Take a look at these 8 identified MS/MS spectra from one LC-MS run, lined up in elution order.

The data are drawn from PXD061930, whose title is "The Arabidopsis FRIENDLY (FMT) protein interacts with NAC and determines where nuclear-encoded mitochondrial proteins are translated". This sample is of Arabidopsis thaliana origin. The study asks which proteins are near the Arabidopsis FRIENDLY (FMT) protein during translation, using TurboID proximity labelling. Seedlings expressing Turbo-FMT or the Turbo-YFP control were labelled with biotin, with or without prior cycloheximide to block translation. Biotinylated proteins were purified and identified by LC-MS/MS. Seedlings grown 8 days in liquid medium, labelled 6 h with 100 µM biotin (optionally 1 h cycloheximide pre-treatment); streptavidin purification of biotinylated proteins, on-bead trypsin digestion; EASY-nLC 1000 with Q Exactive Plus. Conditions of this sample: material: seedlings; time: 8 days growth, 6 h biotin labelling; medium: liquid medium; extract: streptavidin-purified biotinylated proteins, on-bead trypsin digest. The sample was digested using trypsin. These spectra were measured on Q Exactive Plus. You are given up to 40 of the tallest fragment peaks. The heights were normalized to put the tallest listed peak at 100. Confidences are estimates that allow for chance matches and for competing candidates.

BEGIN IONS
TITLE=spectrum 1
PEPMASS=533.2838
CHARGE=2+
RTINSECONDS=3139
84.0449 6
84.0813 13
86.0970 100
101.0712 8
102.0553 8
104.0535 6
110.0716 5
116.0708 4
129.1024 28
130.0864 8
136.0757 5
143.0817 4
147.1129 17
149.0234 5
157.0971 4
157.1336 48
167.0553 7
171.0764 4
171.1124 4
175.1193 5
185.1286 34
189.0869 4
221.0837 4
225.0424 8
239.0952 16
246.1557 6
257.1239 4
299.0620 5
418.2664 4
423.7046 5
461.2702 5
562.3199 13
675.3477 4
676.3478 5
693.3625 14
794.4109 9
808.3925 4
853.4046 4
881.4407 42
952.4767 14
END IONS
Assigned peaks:
- 147.1129: y1
- 461.2702: y4
- 562.3199: y5
- 693.3625: y6
- 794.4109: y7
- 881.4407: y8
- 952.4767: y9
- 185.1286: b2
- 129.1024: y1-H2O
- 130.0864: y1-NH3
- 675.3477: y6-H2O
- 157.1336: a2
- 171.0764: int ST-H2O
- 189.0869: int ST
- 84.0813: immonium K-NH3
- 86.0970: immonium L/I
- 104.0535: immonium M
Suggested sequence: LASTMTNSLK
Estimated confidence: very high, 99%
Theoretical neutral mass: 1064.5536 Da

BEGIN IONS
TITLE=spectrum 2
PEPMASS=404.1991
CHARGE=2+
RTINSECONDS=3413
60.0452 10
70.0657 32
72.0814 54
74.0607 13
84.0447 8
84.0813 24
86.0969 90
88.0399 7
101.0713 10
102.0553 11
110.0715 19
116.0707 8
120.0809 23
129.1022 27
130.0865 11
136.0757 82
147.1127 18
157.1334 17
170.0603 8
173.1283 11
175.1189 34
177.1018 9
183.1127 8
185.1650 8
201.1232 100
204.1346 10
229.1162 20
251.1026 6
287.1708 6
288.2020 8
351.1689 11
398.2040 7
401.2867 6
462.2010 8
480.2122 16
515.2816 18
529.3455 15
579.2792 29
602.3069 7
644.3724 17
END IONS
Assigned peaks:
- 147.1127: y1
- 204.1346: y2
- 351.1689: y3
- 480.2122: y4
- 579.2792: y5
- 229.1162: b2
- 129.1022: y1-H2O
- 130.0865: y1-NH3
- 287.1708: y3-CH4SO
- 462.2010: y4-H2O
- 515.2816: y5-CH4SO
- 88.0399: a1
- 201.1232: a2
- 72.0814: immonium V
- 84.0447: immonium E-H2O
- 84.0813: immonium K-NH3
- 86.0969: immonium L/I
- 102.0553: immonium E
Suggested sequence: DLVEM[+15.9949]GK
Estimated confidence: very high, 99%
Theoretical neutral mass: 806.3844 Da

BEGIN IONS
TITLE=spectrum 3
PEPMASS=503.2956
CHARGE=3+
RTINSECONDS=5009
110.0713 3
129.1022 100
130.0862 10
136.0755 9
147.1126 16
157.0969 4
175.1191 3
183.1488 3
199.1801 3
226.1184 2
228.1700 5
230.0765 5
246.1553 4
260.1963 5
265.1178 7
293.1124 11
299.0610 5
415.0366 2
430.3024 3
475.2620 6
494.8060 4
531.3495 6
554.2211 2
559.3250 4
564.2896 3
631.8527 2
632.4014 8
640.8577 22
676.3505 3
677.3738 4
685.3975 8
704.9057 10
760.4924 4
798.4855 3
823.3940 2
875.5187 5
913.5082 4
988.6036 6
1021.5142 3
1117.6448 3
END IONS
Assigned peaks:
- 147.1126: y1
- 260.1963: y2
- 430.3024: y4
- 531.3495: y5
- 632.4014: y6
- 760.4924: y7
- 875.5187: y8
- 988.6036: y9
- 494.8060: y9(2+)
- 1117.6448: y10
- 559.3250: y10(2+)
- 640.8577: y11(2+)
- 704.9057: y12(2+)
- 228.1700: b2
- 129.1022: y1-H2O
- 130.0862: y1-NH3
- 631.8527: y11-H2O(2+)
- 136.0755: immonium Y
Suggested sequence: VKYELDKTTGLIK
Estimated confidence: very high, 99%
Theoretical neutral mass: 1506.8657 Da
Source protein: Soluble inorganic pyrophosphatase 4 (PPA4, Q9LFF9)
Position in protein: 65-77

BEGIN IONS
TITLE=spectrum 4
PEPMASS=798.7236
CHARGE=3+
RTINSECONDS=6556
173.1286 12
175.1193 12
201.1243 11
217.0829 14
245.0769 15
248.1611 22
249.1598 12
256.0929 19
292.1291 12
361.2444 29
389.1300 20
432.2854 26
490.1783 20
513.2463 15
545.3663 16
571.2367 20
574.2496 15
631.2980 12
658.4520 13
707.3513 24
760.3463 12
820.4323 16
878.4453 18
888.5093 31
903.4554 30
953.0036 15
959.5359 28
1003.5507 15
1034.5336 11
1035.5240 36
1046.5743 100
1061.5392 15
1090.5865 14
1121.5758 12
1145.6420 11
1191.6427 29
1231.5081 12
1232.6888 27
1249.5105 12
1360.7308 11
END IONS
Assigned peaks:
- 248.1611: y2
- 361.2444: y3
- 432.2854: y4
- 545.3663: y5
- 658.4520: y6
- 888.5093: y8
- 959.5359: y9
- 1046.5743: y10
- 1145.6420: y11
- 1232.6888: y12
- 1360.7308: y13
- 903.4554: y17(2+)
- 953.0036: y18(2+)
- 389.1300: b4
- 490.1783: b5
- 1249.5105: b12
- 256.0929: b3-H2O
- 571.2367: b6-H2O
- 1231.5081: b12-H2O
- 173.1286: int TV-CO
- 201.1243: int TV
- 217.0829: int SE
- 245.0769: int ED
Suggested sequence: GSEDTVSDDKQSVSADDLLALTK
Estimated confidence: very high, 99%
Theoretical neutral mass: 2393.1446 Da

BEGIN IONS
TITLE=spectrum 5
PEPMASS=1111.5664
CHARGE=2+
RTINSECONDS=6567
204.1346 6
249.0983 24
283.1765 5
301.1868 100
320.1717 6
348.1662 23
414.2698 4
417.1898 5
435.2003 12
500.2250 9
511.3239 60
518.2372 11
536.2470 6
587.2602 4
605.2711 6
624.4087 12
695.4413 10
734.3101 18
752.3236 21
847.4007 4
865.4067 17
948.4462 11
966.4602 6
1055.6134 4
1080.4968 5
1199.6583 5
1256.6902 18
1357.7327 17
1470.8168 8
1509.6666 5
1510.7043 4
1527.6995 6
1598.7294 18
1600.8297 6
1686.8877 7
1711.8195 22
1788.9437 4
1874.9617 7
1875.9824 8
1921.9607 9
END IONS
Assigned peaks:
- 204.1346: y2
- 301.1868: y3
- 414.2698: y4
- 511.3239: y5
- 624.4087: y6
- 695.4413: y7
- 1055.6134: y11
- 1199.6583: y13
- 1256.6902: y14
- 1357.7327: y15
- 1470.8168: y16
- 1686.8877: y18
- 1874.9617: y20
- 249.0983: b2
- 348.1662: b3
- 435.2003: b4
- 536.2470: b5
- 752.3236: b7
- 865.4067: b8
- 966.4602: b9
- 1080.4968: b11
- 1527.6995: b16
- 1598.7294: b17
- 1711.8195: b18
- 1921.9607: b20
- 283.1765: y3-H2O
- 417.1898: b4-H2O
- 518.2372: b5-H2O
- 605.2711: b6-H2O
- 734.3101: b7-H2O
- 847.4007: b8-H2O
- 948.4462: b9-H2O
- 1509.6666: b16-H2O
- 320.1717: a3
Suggested sequence: [-17.0265]-QHVSTSELTGGSSSSVALPLPGK
Estimated confidence: very high, 99%
Theoretical neutral mass: 2221.1226 Da

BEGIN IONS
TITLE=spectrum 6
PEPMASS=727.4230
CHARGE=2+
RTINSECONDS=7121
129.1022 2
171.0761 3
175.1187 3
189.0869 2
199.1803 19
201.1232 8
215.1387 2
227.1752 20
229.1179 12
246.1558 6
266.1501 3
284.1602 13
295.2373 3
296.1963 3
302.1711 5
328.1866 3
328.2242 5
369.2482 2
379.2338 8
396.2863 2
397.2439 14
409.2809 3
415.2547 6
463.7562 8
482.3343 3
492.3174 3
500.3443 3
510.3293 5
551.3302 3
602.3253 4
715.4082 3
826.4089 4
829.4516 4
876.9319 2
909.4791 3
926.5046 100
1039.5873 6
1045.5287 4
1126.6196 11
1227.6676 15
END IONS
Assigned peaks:
- 175.1187: y1
- 246.1558: y2
- 602.3253: y5
- 715.4082: y6
- 829.4516: y7
- 926.5046: y8
- 463.7562: y8(2+)
- 1039.5873: y9
- 1126.6196: y10
- 1227.6676: y11
- 227.1752: b2
- 328.2242: b3
- 415.2547: b4
- 909.4791: y8-NH3
- 397.2439: b4-H2O
- 510.3293: b5-H2O
- 199.1803: a2
- 171.0761: int TS-H2O
- 189.0869: int TS
- 201.1232: int SL
- 215.1387: int LT
- 284.1602: int LTS-H2O
- 302.1711: int LTS
Suggested sequence: LLTSLPNLNLEAR
Estimated confidence: very high, 99%
Theoretical neutral mass: 1452.8300 Da

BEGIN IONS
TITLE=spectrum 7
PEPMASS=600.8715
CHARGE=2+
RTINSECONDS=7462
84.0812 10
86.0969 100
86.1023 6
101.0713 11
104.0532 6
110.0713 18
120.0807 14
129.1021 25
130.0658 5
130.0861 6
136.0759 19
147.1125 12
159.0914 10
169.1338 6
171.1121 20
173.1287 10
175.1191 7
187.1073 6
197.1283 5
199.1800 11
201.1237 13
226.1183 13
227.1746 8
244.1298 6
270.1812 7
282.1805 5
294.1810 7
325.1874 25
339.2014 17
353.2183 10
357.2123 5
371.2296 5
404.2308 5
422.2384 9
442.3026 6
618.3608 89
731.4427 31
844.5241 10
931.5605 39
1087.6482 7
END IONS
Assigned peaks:
- 147.1125: y1
- 294.1810: y2
- 422.2384: y3
- 618.3608: y5
- 731.4427: y6
- 844.5241: y7
- 931.5605: y8
- 1087.6482: y10
- 171.1121: b2
- 270.1812: b3
- 357.2123: b4
- 129.1021: y1-H2O
- 130.0861: y1-NH3
- 404.2308: y3-H2O
- 339.2014: b4-H2O
- 169.1338: int PV-CO
- 173.1287: int SL-CO
- 187.1073: int VS
- 197.1283: int PV
- 199.1800: int LL-CO
- 201.1237: int SL
- 226.1183: int GVS-H2O
- 227.1746: int LL
- 244.1298: int GVS
- 325.1874: int PVQ
- 84.0812: immonium K-NH3
- 86.0969: immonium L/I
- 101.0713: immonium Q
- 120.0807: immonium F
Suggested sequence: LGVSLLPVQFK
Estimated confidence: very high, 99%
Theoretical neutral mass: 1199.7278 Da

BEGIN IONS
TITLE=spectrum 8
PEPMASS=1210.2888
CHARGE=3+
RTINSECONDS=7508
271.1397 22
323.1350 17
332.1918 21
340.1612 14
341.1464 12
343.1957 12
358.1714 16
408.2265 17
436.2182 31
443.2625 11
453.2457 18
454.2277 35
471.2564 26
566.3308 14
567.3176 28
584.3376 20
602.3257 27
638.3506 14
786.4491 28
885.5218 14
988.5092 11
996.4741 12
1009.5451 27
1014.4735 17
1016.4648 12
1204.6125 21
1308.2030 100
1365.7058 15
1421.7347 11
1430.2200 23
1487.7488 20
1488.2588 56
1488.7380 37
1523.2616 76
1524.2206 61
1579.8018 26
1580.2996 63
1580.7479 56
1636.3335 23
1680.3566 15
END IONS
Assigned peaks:
- 332.1918: y4
- 602.3257: y7
- 786.4491: y9
- 885.5218: y10
- 443.2625: y10(2+)
- 1308.2030: y26(2+)
- 1365.7058: y27(2+)
- 1430.2200: y28(2+)
- 1487.7488: y29(2+)
- 1523.2616: y30(2+)
- 1579.8018: y31(2+)
- 1636.3335: y32(2+)
- 271.1397: b3
- 358.1714: b4
- 471.2564: b5
- 584.3376: b6
- 1014.4735: b10
- 1421.7347: y28-NH3(2+)
- 340.1612: b4-H2O
- 341.1464: b4-NH3
- 453.2457: b5-H2O
- 454.2277: b5-NH3
- 566.3308: b6-H2O
- 567.3176: b6-NH3
- 638.3506: b7-NH3
- 996.4741: b10-H2O
- 1204.6125: parent-NH3(3+)
- 343.1957: int AASL
- 1488.2588: y29(2+)+i
- 1580.2996: y31(2+)+i
Suggested sequence: QAASLLADEDPDETSSSKRPATFLNVVALGNVGAGK
Estimated confidence: high, 90%
Theoretical neutral mass: 3627.8380 Da